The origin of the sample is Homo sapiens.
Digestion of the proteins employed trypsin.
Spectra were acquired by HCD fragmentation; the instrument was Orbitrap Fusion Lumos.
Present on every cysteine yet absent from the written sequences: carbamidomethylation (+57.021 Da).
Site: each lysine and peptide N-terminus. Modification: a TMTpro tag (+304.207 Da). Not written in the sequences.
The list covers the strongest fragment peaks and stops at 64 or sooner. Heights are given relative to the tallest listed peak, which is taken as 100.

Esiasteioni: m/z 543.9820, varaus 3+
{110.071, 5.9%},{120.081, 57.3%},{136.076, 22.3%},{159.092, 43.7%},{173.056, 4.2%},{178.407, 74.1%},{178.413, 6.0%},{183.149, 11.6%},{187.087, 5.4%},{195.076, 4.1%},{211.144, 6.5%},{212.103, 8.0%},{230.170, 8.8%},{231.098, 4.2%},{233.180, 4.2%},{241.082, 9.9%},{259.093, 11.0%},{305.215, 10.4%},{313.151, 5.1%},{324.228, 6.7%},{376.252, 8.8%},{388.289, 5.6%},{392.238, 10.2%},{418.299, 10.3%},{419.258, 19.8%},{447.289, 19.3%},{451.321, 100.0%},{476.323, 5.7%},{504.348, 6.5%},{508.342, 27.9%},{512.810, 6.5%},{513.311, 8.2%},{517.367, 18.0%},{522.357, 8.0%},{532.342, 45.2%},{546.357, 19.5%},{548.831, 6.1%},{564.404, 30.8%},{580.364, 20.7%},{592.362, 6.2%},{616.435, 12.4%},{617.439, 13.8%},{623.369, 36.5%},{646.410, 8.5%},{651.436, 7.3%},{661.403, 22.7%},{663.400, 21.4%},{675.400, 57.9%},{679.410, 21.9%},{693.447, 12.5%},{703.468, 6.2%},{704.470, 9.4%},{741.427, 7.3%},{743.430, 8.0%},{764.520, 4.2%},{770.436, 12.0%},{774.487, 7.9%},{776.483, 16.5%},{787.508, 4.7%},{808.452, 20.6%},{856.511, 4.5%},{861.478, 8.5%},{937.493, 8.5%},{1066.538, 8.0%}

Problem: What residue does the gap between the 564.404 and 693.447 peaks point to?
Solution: With a residue mass of 129.043, glutamate (E) matches the gap of 129.043.

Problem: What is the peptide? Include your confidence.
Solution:
- NLFEEELK (prob. 99%)

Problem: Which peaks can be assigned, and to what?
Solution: {"y1": 451.32, "imm F": 120.08, "b2": 532.34, "y2": 564.40, "b3-18": 661.40, "b3": 679.41, "b4": 808.45, "b1": 419.26, "y3": 693.45, "intact tag": 305.22, "b5": 937.49, "b6": 1066.54, "a2": 504.35}

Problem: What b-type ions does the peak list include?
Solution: b1, b2, b3, b4, b5 and b6.

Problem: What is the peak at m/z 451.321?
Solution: What appears at m/z 451.321 is y1, namely the last residue (K), charge 1+.

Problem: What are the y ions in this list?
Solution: y1, y2 and y3.